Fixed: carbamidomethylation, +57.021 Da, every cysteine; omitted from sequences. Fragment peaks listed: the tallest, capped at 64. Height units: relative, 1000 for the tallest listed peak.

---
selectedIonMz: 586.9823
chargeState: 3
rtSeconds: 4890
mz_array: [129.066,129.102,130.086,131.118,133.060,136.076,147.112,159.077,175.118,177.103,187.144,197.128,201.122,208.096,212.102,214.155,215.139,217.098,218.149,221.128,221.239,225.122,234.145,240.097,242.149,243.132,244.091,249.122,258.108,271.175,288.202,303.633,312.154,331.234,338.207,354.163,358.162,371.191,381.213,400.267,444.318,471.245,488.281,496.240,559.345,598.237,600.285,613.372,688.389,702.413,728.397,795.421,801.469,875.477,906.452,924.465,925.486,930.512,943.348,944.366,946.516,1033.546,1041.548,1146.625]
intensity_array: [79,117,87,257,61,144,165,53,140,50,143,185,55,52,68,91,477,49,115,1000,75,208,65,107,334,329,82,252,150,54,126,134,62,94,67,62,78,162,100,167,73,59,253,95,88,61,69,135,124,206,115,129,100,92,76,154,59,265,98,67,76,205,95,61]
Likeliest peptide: ELLEQISAFDNVPRK (very high, 99%)
Modified residues: none | Precursor error: -3.5 ppm | Explained intensity: 29% | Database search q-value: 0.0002 | From protein: Cell growth-regulating nucleolar protein (LYAR, Q9NX58) | Observed mass: 1757.925 Da
Identified fragments: y1-H2O at 129.102, y1-NH3 at 130.086, y1 at 147.112, a2 at 215.139, b2-H2O at 225.122, b2 at 243.132, b3-H2O at 338.207, int LEQ at 371.191, y3 at 400.267, y5 at 613.372, y6 at 728.397, b7-H2O at 795.421, y7 at 875.477, y8 at 946.516, y9 at 1033.546, y10 at 1146.625

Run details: Species in the dataset: Caenorhabditis elegans and Homo sapiens. The digest was prepared with trypsin. Instrument = Q Exactive HF; fragmentation = HCD.